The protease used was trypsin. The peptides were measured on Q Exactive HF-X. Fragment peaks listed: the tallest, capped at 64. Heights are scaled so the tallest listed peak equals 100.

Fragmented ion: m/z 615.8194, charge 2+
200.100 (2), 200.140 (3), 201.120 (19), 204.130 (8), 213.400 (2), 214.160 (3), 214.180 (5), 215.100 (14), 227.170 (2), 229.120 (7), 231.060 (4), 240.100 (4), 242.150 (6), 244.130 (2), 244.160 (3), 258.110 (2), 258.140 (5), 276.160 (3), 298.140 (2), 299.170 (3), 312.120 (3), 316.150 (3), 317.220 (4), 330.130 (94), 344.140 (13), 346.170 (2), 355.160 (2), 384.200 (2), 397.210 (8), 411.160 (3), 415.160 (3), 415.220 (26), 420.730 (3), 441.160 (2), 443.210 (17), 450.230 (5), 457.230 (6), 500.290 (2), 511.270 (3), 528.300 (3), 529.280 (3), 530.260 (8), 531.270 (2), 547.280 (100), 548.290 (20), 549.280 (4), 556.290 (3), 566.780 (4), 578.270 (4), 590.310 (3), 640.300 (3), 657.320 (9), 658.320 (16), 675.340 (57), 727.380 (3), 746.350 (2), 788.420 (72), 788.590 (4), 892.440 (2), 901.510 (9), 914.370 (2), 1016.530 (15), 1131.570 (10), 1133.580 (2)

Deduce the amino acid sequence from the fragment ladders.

From precursor m/z 615.8194 and charge 2+, the neutral mass comes to 1229.624 Da.

y series, reading in from the C-terminus, initial value water plus a proton (19.018):
y2 276.160: +257.142 = possibly E + K, or R + T (order not shown)
y4 450.230: +174.070 = tentatively S + S
y5 547.280: +97.050 = P
y6 675.340: +128.060 = Q
y7 788.420: +113.080 = L/I
y8 901.510: +113.090 = L/I
y9 1016.530: +115.020 = D
y10 1131.570: +115.040 = D
Delta (MH+ - last y): 99.06 = V

b series, N-terminal end first, starting from the mass of a proton (1.007):
b2 215.100: +214.093 = possibly D + V (order not shown)
b3 330.130: +115.030 = D
b4 443.210: +113.080 = L/I
b5 556.290: +113.080 = L/I

Combined: VDDLLQP<gap 174.070><gap 257.142>. These steps give only the mass of each gap. L stands for leucine or isoleucine, which have the same mass.

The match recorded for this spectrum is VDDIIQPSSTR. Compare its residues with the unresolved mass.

SS accounts for the 174.070 gap (calc. 174.064).
TR accounts for the 257.142 gap (calc. 257.149).
Its calculated mass is 1229.625 Da, and the precursor gives 1229.624.

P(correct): 99%
What each peak is: y5 at 547.280 | b3 at 330.130 | y7 at 788.420 | y6 at 675.340 | b4 at 443.210 | y6-NH3 at 658.320 | y9 at 1016.530 | b2 at 215.100 | DDI internal at 344.140 | y10 at 1131.570 | y8 at 901.510 | y6-H2O at 657.320 | y5-NH3 at 530.260 | DDII internal at 457.230 | IQ internal at 242.150 | y4 at 450.230 | DD internal at 231.060 | y2 at 276.160 | b5 at 556.290 | y5-H2O at 529.280 | b3-H2O at 312.120 | a5 at 528.300 | y3-NH3 at 346.170